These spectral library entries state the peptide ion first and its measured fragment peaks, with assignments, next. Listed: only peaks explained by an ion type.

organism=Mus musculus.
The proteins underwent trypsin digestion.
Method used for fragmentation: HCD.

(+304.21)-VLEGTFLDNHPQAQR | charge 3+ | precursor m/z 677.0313
120.081  47 [F immonium];
158.093  2 [y1-NH3+];
175.120  15 [y1+];
224.115  3 [NH-CO internal];
226.120  5 [PQ internal];
252.110  6 [NH internal];
297.157  2 [PQA internal];
300.168  5 [y5++];
303.179  3 [y2+];
305.216  2 [cleaved tag];
368.698  6 [y6++];
374.217  7 [y3+];
376.290  4 [a1+];
404.285  16 [b1+];
417.207  2 [y7-NH3++];
425.720  8 [y7++];
483.234  3 [y8++];
502.276  6 [y4+];
517.370  12 [b2+];
539.776  4 [y9++];
582.302  6 [y5-NH3+];
599.328  100 [y5+];
613.311  2 [y10++];
646.414  13 [b3+];
671.032  4 [p-H2O+++];
671.362  19 [p-NH3+++];
703.436  11 [b4+];
715.888  7 [b10++];
736.389  12 [y6+];
776.489  3 [a5+];
786.473  11 [b5-H2O+];
804.483  22 [b5+];
813.410  2 [y14++];
813.911  3 [y14++ isotope];
850.432  13 [y7+];
923.558  2 [a6+];
933.543  4 [b6-H2O+];
948.434  3 [y8-NH3+];
951.553  11 [b6+];
965.460  16 [y8+];
1064.638  3 [b7+];
1078.545  7 [y9+];
1179.666  8 [b8+];
1225.616  3 [y10+];
1293.711  8 [b9+];
1383.686  2 [y12+];
1384.688  2 [y12+ isotope]
Match confidence: 0.99

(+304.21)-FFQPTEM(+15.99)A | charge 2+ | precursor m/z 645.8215
120.081  10 [F immonium];
171.113  3 [PT-CO internal];
173.092  17 [y2-CH4SO+];
181.097  11 [PT-H2O internal];
199.108  5 [PT internal];
219.080  3 [y2-H2O+];
237.090  25 [y2+];
259.075  14 [EM(+15.99)-H2O internal];
276.134  2 [FQ internal];
277.086  4 [EM(+15.99) internal];
302.135  1 [y3-CH4SO+];
305.214  3 [cleaved tag];
310.140  9 [PTE-H2O internal];
328.150  5 [PTE internal];
348.122  6 [y3-H2O+];
366.133  3 [y3+];
424.289  5 [a1+];
452.283  27 [b1+];
475.186  5 [PTEM(+15.99) internal];
500.235  6 [y5-CH4SO+];
546.223  3 [y5-H2O+];
564.234  13 [y5+];
571.356  4 [a2+];
599.352  33 [b2+];
613.823  9 [p-CH4SO++];
699.415  14 [a3+];
727.410  100 [b3+];
824.460  2 [b4+];
897.516  3 [a5+];
907.501  3 [b5-H2O+];
908.489  2 [b5-NH3+];
925.510  10 [b5+];
1026.555  3 [a6+];
1036.545  3 [b6-H2O+];
1054.553  13 [b6+]
Match confidence: 0.99

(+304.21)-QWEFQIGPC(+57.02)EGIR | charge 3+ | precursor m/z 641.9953
120.081  84 [F immonium];
159.092  15 [W immonium];
175.119  10 [y1+];
276.134  19 [FQ internal];
305.214  4 [cleaved tag];
315.112  3 [GPC(+57.02) internal];
316.129  3 [WE internal];
345.225  11 [y3+];
366.179  10 [y6++];
394.689  7 [y7++];
405.278  3 [a1+];
433.273  38 [b1+];
444.155  3 [GPC(+57.02)E internal];
474.267  6 [y4+];
506.255  3 [y9-H2O++];
591.359  5 [a2+];
619.353  24 [b2+];
634.297  10 [y5+];
720.401  7 [a3+];
731.350  37 [y6+];
748.395  87 [b3+];
771.345  6 [y7-NH3+];
788.372  100 [y7+];
867.468  4 [a4+];
895.462  21 [b4+];
901.456  41 [y8+];
995.528  4 [a5+];
1012.488  7 [y9-NH3+];
1023.522  31 [b5+];
1029.515  11 [y9+];
1136.606  3 [b6+];
1176.583  7 [y10+]
Match confidence: 0.99

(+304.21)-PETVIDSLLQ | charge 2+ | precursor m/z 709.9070
147.076  49 [y1+];
173.128  2 [TV-CO internal];
185.056  1 [DS-H2O internal];
201.123  3 [TV internal];
203.066  3 [DS internal];
229.118  6 [ID internal];
242.150  1 [y2-H2O+];
243.134  5 [y2-NH3+];
260.161  32 [y2+];
298.140  21 [IDS-H2O internal];
305.214  2 [cleaved tag];
316.150  6 [IDS internal];
328.187  2 [VID internal];
429.235  2 [TVID internal];
531.310  11 [b2+];
604.362  1 [a3+];
614.347  13 [b3-H2O+];
632.358  37 [b3+];
703.432  5 [a4+];
713.416  10 [b4-H2O+];
731.426  100 [b4+];
844.511  25 [b5+];
959.537  27 [b6+];
1018.576  2 [a7+];
1028.558  67 [b7-H2O+];
1046.569  41 [b7+];
1131.658  6 [a8+];
1141.643  26 [b8-H2O+];
1159.653  18 [b8+];
1272.739  10 [b9+]
Match confidence: 0.99